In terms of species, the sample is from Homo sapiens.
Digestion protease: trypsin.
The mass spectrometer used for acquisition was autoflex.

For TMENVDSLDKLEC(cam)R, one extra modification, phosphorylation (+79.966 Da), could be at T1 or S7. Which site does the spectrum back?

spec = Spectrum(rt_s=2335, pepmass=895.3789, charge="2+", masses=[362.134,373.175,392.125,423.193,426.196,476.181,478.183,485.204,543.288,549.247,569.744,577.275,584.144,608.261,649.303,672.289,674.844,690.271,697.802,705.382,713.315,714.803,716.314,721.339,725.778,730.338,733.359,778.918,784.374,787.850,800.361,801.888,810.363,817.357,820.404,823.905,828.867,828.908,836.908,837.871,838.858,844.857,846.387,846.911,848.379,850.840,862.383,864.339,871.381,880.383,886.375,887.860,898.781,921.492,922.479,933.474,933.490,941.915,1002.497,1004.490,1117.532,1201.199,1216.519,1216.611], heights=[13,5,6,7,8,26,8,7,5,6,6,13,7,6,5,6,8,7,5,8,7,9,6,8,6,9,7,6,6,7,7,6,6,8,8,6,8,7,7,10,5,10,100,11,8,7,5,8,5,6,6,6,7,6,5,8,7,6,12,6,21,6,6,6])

Result: site S7, TMENVDS(ph)LDKLEC(cam)R. b3 at 362.134, b4 at 476.181 and y13^2 at 844.857 can be matched with the modification on S7, but not with it on T1.

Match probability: 99%
Fragment annotation:
- 577.275: y4
- 705.382: y5 +K
- 820.404: y6 +D
- 933.490: y7 +L
- 608.261: y9^2 +DS(ph)
- 714.803: y11^2 +NV
- 844.857: y13^2 +ME
- 362.134: b3 +TME
- 476.181: b4 +N
- 690.271: b6 +VD
- 1002.497: y8-H3PO4
- 1117.532: y9-H3PO4
- 1216.611: y10-H3PO4
- 730.338: y12-H3PO4^2
- 846.387: parent-H3PO4^2
- 886.375: parent-H2O^2